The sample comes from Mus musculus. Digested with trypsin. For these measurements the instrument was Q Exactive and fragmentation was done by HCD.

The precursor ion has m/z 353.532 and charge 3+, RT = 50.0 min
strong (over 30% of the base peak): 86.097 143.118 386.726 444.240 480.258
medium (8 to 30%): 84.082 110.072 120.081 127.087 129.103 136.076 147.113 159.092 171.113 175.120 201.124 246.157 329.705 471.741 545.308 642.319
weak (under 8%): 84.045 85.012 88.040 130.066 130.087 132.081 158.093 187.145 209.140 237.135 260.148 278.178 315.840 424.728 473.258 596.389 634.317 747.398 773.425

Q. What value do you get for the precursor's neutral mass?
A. Take the m/z, subtract 1.00728, multiply what remains by 3, and you get 1057.574 Da.

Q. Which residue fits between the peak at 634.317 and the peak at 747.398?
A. The gap comes to 113.081. The residue that fits is leucine or isoleucine (L/I), residue mass 113.084.

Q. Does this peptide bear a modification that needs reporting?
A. Negative.

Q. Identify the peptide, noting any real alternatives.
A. LPTLDDRTK [95%]

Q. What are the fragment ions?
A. 84.082 -> imm. K-NH3, 86.097 -> imm. L/I, 88.040 -> imm. D, 129.103 -> y1-H2O, 130.087 -> y1-NH3, 147.113 -> y1, 260.148 -> y4(2+), 315.840 -> y8(3+), 424.728 -> y7(2+), 473.258 -> y8(2+), 634.317 -> y5, 747.398 -> y6